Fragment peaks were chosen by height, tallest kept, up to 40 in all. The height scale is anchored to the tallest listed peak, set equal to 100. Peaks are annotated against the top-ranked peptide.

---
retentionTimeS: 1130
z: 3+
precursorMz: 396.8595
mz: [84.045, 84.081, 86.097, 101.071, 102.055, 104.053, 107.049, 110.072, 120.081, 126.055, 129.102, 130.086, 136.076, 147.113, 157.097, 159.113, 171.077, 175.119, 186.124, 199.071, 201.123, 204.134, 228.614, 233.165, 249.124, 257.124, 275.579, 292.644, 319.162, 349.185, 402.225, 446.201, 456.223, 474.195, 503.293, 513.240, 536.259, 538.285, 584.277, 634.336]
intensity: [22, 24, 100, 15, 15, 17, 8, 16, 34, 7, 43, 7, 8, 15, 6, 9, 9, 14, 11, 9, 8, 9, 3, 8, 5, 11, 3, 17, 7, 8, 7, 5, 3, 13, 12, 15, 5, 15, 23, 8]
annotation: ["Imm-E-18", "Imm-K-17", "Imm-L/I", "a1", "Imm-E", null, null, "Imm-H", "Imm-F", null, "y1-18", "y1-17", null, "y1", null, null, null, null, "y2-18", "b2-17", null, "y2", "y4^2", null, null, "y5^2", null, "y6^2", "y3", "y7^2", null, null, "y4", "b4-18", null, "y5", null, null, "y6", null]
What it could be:
1. QSEFLAGHDGK: 99%
Modified residues: none
Calculated mass: 1187.5571 Da
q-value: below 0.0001
Measured neutral mass: 1187.557 Da
Residues the ladder does not order: Q1-F4

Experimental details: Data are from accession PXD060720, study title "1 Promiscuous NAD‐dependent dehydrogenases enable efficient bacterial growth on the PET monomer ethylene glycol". The origin of the sample is Paracoccus denitrificans SD1. The study asks which enzymes let Paracoccus denitrificans grow on the PET monomer ethylene glycol. Label-free whole-cell proteomics compared cells grown on ethylene glycol with cells grown on glyoxylate, and also profiled laboratory-evolved strains grown on ethylene glycol. Experimental condition: material: cells. The proteins were cleaved with trypsin. Peptides were fragmented with HCD and the spectra were recorded on Orbitrap Exploris 480.